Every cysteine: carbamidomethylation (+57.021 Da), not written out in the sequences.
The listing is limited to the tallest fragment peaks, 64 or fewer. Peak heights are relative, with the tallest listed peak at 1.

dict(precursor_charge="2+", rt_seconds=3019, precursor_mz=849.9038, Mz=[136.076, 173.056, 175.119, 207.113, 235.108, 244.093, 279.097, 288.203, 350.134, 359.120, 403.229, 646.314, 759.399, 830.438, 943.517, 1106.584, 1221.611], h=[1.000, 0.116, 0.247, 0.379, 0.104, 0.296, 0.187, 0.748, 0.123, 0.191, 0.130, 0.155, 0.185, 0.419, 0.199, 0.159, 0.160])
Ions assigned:
| m/z | ion |
|---|---|
| 175.119 | y1 +R |
| 288.203 | y2 +L |
| 403.229 | y3 +D |
| 646.314 | y5 +NE |
| 759.399 | y6 +L |
| 830.438 | y7 +A |
| 943.517 | y8 +I |
| 1106.584 | y9 +Y |
| 1221.611 | y10 +D |
| 235.108 | b2 +AY |
| 350.134 | b3 +D |
| 207.113 | a2 |
| 173.056 | int DG |
| 244.093 | int NE |
| 279.097 | int YD |
| 359.120 | int NED |
| 136.076 | Imm-Y |
Call: AYDGADYIALNEDLR [50%]; or AYDGADYLALNEDLR [50%]
Mass alone cannot separate the I and L versions.

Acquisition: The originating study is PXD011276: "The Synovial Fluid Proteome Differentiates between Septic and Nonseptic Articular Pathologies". Biological source: Equus caballus. Recorded for this sample: material: synovial fluid; health: osteoarthritis; extract: ProteoMiner low-abundance protein enrichment, on-bead tryptic digest. Proteins were digested with trypsin. Instrument | Q Exactive.